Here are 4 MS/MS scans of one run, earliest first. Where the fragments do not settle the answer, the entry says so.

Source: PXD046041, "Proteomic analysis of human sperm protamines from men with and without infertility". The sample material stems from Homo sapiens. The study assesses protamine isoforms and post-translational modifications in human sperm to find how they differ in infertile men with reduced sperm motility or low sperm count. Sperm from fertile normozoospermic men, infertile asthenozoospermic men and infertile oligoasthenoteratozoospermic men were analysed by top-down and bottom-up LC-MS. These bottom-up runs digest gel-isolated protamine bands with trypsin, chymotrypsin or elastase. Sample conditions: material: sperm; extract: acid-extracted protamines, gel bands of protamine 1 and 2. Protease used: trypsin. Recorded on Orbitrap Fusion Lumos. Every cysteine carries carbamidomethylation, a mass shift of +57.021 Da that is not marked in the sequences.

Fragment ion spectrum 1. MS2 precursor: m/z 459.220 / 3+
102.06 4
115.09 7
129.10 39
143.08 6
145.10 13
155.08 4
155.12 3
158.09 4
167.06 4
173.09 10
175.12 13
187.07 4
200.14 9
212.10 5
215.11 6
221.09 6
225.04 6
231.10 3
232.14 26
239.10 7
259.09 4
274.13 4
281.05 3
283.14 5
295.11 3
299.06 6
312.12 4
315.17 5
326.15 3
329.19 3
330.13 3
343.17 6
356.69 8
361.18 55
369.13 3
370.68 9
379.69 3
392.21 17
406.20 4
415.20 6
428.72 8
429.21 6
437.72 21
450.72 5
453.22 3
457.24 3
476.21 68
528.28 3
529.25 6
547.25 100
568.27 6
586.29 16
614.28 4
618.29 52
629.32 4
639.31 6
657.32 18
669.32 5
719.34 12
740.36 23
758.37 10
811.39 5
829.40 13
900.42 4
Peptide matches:
1) AKEEAGATAADEGR (95%)
Elemental formula: C54H90N18O24
Source protein: Testis-specific H1 histone (H1-7, Q75WM6)
Neutral mass: 1374.638 Da
Order not fixed by the main ion series: A1-K2, E4-G6
Annotation:
102.06 4 imm. E
115.09 7 int. AA-CO
129.10 39 unassigned
143.08 6 int. AA
145.10 13 int. AT-CO
155.08 4 int. AT-H2O
155.12 3 unassigned
158.09 4 y1-NH3
167.06 4 unassigned
173.09 10 int. AT
175.12 13 y1
187.07 4 int. AD
200.14 9 b2
212.10 5 unassigned
215.11 6 y2-NH3
221.09 6 unassigned
225.04 6 unassigned
231.10 3 int. EE-CO
232.14 26 y2
239.10 7 unassigned
259.09 4 int. EE
274.13 4 y5^2+
281.05 3 unassigned
283.14 5 unassigned
295.11 3 unassigned
299.06 6 unassigned
312.12 4 int. EEA-H2O
315.17 5 int. ATAA
326.15 3 unassigned
329.19 3 b3
330.13 3 int. EEA
343.17 6 y3-H2O
356.69 8 unassigned
361.18 55 y3
369.13 3 unassigned
370.68 9 b8-H2O^2+
379.69 3 b8^2+
392.21 17 unassigned
406.20 4 b9-H2O^2+
415.20 6 y9-H2O^2+
428.72 8 unassigned
429.21 6 unassigned
437.72 21 unassigned
450.72 5 y10-H2O^2+
453.22 3 prec-H2O^3+
457.24 3 unassigned
476.21 68 y4
528.28 3 unassigned
529.25 6 unassigned
547.25 100 y5
568.27 6 b6-H2O
586.29 16 b6
614.28 4 unassigned
618.29 52 y6
629.32 4 a7
639.31 6 b7-H2O
657.32 18 b7
669.32 5 unassigned
719.34 12 y7
740.36 23 b8-H2O
758.37 10 b8
811.39 5 b9-H2O
829.40 13 b9
900.42 4 y10-H2O

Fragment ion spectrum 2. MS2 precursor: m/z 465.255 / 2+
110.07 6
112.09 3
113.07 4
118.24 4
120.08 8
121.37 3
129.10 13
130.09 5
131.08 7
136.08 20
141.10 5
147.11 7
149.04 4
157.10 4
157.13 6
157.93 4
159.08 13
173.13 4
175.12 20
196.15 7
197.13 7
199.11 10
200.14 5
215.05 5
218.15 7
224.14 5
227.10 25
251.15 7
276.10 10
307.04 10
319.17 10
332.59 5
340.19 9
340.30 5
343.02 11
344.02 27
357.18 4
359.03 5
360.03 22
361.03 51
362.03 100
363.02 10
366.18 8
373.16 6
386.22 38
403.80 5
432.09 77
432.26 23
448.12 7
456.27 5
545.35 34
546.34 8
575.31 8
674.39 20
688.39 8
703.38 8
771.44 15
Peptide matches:
1) ASPEIISGR (99%)
Elemental formula: C39H68N12O14
Source protein: Mitochondrial pyruvate carrier 1-like protein (MPC1L, P0DKB6)
Neutral mass: 928.495 Da
Order not fixed by the main ion series: A1-S2, S7-G8
Annotation:
110.07 6 unassigned
112.09 3 imm. R-NH3
113.07 4 unassigned
118.24 4 unassigned
120.08 8 unassigned
121.37 3 unassigned
129.10 13 unassigned
130.09 5 unassigned
131.08 7 a2
136.08 20 unassigned
141.10 5 unassigned
147.11 7 unassigned
149.04 4 unassigned
157.10 4 unassigned
157.13 6 unassigned
157.93 4 unassigned
159.08 13 b2
173.13 4 unassigned
175.12 20 y1
196.15 7 unassigned
197.13 7 unassigned
199.11 10 unassigned
200.14 5 unassigned
215.05 5 unassigned
218.15 7 unassigned
224.14 5 unassigned
227.10 25 unassigned
251.15 7 unassigned
276.10 10 unassigned
307.04 10 unassigned
319.17 10 y3
332.59 5 unassigned
340.19 9 int. PEI
340.30 5 unassigned
343.02 11 unassigned
344.02 27 unassigned
357.18 4 unassigned
359.03 5 unassigned
360.03 22 unassigned
361.03 51 unassigned
362.03 100 unassigned
363.02 10 unassigned
366.18 8 unassigned
373.16 6 unassigned
386.22 38 y7^2+
403.80 5 unassigned
432.09 77 unassigned
432.26 23 y4
448.12 7 unassigned
456.27 5 unassigned
545.35 34 y5
546.34 8 unassigned
575.31 8 unassigned
674.39 20 y6
688.39 8 unassigned
703.38 8 unassigned
771.44 15 y7

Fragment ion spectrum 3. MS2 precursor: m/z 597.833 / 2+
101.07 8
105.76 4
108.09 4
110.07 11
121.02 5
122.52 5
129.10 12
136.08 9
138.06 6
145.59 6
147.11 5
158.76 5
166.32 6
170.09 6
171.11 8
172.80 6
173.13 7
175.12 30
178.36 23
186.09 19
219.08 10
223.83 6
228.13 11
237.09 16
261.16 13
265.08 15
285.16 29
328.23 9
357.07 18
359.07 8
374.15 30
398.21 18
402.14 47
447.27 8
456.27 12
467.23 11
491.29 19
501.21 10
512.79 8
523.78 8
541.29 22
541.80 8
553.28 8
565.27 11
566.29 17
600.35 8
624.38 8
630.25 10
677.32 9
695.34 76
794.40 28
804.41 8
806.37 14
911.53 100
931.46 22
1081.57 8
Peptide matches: unidentified
Neutral mass: 1193.651 Da

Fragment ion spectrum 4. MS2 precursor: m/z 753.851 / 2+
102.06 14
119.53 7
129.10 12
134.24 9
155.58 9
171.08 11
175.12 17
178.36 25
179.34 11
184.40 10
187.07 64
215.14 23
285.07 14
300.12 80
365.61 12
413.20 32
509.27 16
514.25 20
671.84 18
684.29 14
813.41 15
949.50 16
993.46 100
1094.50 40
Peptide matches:
1) (+42.01)-AGELTPEEEAQYK (90%)
Elemental formula: C65H99N15O26
Source protein: Calmodulin-like protein 5 (CALML5, Q9NZT1)
Neutral mass: 1505.687 Da
Order not fixed by the main ion series: A1-G2, P6-E9, A10-K13
Annotation:
102.06 14 imm. E
119.53 7 unassigned
129.10 12 y1-H2O
134.24 9 unassigned
155.58 9 unassigned
171.08 11 b2
175.12 17 unassigned
178.36 25 unassigned
179.34 11 unassigned
184.40 10 unassigned
187.07 64 int. GE
215.14 23 int. LT
285.07 14 unassigned
300.12 80 b3
365.61 12 unassigned
413.20 32 b4
509.27 16 y4
514.25 20 b5
671.84 18 unassigned
684.29 14 unassigned
813.41 15 unassigned
949.50 16 unassigned
993.46 100 y8
1094.50 40 y9